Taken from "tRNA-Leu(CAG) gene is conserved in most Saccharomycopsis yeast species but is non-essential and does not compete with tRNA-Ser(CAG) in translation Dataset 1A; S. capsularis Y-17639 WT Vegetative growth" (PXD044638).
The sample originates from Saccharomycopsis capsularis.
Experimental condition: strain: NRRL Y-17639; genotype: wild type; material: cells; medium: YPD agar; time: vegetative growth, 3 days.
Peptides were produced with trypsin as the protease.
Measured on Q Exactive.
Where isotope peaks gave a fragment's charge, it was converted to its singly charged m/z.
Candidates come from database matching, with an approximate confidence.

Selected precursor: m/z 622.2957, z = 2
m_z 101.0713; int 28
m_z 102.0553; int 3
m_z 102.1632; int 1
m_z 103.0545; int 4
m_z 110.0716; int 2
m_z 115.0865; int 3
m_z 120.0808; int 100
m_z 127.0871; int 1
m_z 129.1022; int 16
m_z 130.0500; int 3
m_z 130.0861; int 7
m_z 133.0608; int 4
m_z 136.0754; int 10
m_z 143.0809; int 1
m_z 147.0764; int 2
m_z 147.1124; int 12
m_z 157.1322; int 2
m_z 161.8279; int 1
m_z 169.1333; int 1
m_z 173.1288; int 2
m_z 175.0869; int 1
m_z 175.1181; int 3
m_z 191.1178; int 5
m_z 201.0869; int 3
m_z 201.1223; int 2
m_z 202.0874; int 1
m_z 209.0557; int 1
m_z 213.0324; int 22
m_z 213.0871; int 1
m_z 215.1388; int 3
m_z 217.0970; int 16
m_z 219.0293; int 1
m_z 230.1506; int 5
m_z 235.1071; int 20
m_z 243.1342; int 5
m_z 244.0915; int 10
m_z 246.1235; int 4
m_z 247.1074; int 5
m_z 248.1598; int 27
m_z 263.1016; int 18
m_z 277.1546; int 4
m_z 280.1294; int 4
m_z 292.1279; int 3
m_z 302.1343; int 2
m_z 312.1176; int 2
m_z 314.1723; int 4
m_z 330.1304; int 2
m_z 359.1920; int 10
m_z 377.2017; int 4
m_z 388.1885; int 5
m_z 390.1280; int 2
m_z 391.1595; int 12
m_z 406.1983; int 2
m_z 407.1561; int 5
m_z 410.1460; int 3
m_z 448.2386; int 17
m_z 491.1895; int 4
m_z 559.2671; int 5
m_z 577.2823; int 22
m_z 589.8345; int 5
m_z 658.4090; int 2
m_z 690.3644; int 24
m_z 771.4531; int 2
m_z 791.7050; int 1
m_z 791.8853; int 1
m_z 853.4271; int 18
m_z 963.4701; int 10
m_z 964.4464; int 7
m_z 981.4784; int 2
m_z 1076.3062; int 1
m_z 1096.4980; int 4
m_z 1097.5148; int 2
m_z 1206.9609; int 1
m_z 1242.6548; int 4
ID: FDQYLEAETK
Confidence: very strong, 99%
Mods: none; Molecular formula: C56H82N12O20; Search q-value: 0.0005; Order not fixed by the main ion series: F1-D2
Peak labels: 120.0808: imm. F | 101.0713: imm. Q | 248.1598: y2 | 690.3644: y6 | 577.2823: y5 | 235.1071: a2 | 853.4271: y7 | 263.1016: b2 | 448.2386: y4 | 129.1022: y1-H2O | 391.1595: b3 | 147.1124: y1 | 244.0915: internal-DQ | 359.1920: y3-H2O | 136.0754: imm. Y | 963.4701: y8-H2O | 130.0861: y1-NH3 | 559.2671: y5-H2O | 407.1561: internal-DQY | 230.1506: y2-H2O | 243.1342: internal-LE | 388.1885: internal-YLE-H2O | 314.1723: internal-LEA | 277.1546: internal-YL | 377.2017: y3 | 215.1388: internal-LE-CO | 102.0553: imm. E | 201.0869: internal-EA | 292.1279: internal-QY | 330.1304: internal-EAE | 406.1983: internal-YLE | 302.1343: internal-AET | 312.1176: internal-EAE-H2O | 981.4784: y8